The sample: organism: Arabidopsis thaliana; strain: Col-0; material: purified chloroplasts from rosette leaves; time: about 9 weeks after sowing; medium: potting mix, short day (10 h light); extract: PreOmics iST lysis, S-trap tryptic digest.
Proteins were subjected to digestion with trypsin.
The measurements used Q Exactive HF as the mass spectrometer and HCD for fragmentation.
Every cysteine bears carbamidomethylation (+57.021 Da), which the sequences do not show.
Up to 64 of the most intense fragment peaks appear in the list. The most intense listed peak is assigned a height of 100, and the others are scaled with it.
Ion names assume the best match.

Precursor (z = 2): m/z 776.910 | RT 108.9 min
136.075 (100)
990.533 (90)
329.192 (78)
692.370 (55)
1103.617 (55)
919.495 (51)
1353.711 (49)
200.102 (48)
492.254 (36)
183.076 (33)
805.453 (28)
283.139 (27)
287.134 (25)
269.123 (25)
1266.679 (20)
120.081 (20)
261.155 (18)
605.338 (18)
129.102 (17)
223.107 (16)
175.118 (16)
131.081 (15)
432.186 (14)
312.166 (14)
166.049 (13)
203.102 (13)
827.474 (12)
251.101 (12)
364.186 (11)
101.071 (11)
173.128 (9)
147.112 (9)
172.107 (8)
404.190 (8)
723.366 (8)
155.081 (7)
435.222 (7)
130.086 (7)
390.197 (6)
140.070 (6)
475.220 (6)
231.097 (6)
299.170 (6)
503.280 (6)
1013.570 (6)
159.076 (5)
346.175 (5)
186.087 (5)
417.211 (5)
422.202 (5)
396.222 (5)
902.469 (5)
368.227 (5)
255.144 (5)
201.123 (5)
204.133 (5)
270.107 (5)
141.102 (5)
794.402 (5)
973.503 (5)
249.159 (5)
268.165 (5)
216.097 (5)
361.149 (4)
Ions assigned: 101.071 is immonium Q; 136.075 is immonium Y; 155.081 is int(PG); 172.107 is a2; 173.128 is int(LS-CO); 175.118 is y1; 183.076 is b2-NH3; 186.087 is int(AN); 200.102 is b2; 201.123 is int(LS); 216.097 is int(QS); 223.107 is int(SY-CO); 251.101 is int(SY); 269.123 is b3-H2O; 270.107 is b3-NH3; 287.134 is b3; 299.170 is int(LAN); 312.166 is y3-NH3; 329.192 is y3; 346.175 is int(SYL-H2O); 364.186 is int(SYL); 432.186 is b4-H2O; 435.222 is int(SYLA); 492.254 is y4; 605.338 is y5; 692.370 is y6; 805.453 is y7; 902.469 is y8-NH3; 919.495 is y8; 973.503 is y9-NH3; 990.533 is y9; 1103.617 is y10; 1266.679 is y11; 1353.711 is y12
Matches:
1) AQSYLANLSLYPGR (confidence 99%)
PTMs: none | Molecular formula: C70H109N19O21 | Monoisotopic mass: 1551.8045 Da | Explained intensity: 77% | Bond coverage: 11 of 13 | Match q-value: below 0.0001